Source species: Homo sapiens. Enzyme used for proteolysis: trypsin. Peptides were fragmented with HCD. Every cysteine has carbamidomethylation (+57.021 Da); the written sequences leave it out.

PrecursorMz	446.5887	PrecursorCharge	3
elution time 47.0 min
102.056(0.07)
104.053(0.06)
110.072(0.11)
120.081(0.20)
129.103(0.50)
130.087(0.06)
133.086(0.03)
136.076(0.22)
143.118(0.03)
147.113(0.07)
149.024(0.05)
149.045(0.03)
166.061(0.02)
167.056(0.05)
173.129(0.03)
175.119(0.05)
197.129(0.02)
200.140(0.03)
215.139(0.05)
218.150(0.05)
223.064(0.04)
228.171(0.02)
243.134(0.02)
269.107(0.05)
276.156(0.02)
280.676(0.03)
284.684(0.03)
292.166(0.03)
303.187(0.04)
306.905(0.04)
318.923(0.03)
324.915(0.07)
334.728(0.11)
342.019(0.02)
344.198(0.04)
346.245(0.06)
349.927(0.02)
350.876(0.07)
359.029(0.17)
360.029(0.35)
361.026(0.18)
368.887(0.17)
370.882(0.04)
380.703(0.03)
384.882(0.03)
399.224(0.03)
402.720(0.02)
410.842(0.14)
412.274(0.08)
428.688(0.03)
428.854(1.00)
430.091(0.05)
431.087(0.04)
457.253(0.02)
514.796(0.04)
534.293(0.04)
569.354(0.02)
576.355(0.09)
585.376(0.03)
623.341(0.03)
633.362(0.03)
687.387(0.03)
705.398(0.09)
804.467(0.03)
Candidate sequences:
1. YKELVEMVKAK 99%
Theoretical neutral mass: 1336.7425 Da
Error: +1.4 ppm
Share of listed intensity explained: 29%
Protein: DnaJ homolog subfamily C member 2 (DNAJC2, Q99543)
Organism: Homo sapiens
Residues the ladder does not order: Y1-K2, E3-L4, M7-V8
Fragment ions:
102.056(0.07) (Imm-E)
104.053(0.06) (Imm-M)
110.072(0.11) (?)
120.081(0.20) (?)
129.103(0.50) (y1-H2O)
130.087(0.06) (y1-NH3)
133.086(0.03) (?)
136.076(0.22) (Imm-Y)
143.118(0.03) (?)
147.113(0.07) (y1)
149.024(0.05) (?)
149.045(0.03) (?)
166.061(0.02) (?)
167.056(0.05) (?)
173.129(0.03) (?)
175.119(0.05) (?)
197.129(0.02) (?)
200.140(0.03) (y2-H2O)
215.139(0.05) (?)
218.150(0.05) (y2)
223.064(0.04) (?)
228.171(0.02) (?)
243.134(0.02) (?)
269.107(0.05) (?)
276.156(0.02) (?)
280.676(0.03) (?)
284.684(0.03) (?)
292.166(0.03) (b2)
303.187(0.04) (?)
306.905(0.04) (?)
318.923(0.03) (?)
324.915(0.07) (?)
334.728(0.11) (?)
342.019(0.02) (?)
344.198(0.04) (y6-H2O^2)
346.245(0.06) (y3)
349.927(0.02) (?)
350.876(0.07) (?)
359.029(0.17) (?)
360.029(0.35) (?)
361.026(0.18) (?)
368.887(0.17) (?)
370.882(0.04) (?)
380.703(0.03) (?)
384.882(0.03) (?)
399.224(0.03) (?)
402.720(0.02) (?)
410.842(0.14) (?)
412.274(0.08) (?)
428.688(0.03) (?)
428.854(1.00) (?)
430.091(0.05) (?)
431.087(0.04) (?)
457.253(0.02) (?)
514.796(0.04) (y9-H2O^2)
534.293(0.04) (b4)
569.354(0.02) (?)
576.355(0.09) (y5)
585.376(0.03) (?)
623.341(0.03) (?)
633.362(0.03) (b5)
687.387(0.03) (y6-H2O)
705.398(0.09) (y6)
804.467(0.03) (y7)